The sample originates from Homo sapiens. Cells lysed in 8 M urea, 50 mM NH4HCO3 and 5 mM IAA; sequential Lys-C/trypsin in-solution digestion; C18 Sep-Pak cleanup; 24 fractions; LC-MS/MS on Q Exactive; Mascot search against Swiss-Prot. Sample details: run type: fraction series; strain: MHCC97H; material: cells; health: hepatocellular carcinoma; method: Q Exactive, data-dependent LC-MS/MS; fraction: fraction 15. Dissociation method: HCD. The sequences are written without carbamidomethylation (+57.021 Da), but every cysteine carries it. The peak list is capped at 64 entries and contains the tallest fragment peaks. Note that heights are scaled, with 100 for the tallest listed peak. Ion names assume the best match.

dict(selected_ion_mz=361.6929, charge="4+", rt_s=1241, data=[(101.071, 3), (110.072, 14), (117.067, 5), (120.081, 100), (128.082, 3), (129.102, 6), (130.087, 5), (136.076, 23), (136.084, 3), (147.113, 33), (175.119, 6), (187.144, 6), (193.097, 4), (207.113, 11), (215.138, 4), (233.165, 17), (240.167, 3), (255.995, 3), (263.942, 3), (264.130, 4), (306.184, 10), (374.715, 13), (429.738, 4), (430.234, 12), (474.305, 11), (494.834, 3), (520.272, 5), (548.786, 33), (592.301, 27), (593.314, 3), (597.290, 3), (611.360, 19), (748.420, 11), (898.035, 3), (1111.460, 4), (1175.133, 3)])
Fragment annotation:
y1 +R 175.12
y4 +LSV 474.31
y5 +H 611.36
y5^2 306.18
y6 +H 748.42
y6^2 374.72
y8^2 +YQ 520.27
y9^2 +G 548.79
y10^2 +S 592.30
y7-H2O^2 429.74
y7-NH3^2 430.23
a2 233.17
imm. Q 101.07
imm. H 110.07
imm. F 120.08
imm. Y 136.08
Top candidate: LFSGYQHHLSVR - 0.99
Chemical formula: C66H98N20O17
Precursor mass error: +0.4 ppm
Share of listed intensity explained: 73%
Backbone bonds with an ion: 7 of 11
Protein match: Ceroid-lipofuscinosis neuronal protein 6 (CLN6, Q9NWW5)
Position in protein: 138-149
Measured neutral mass: 1442.742 Da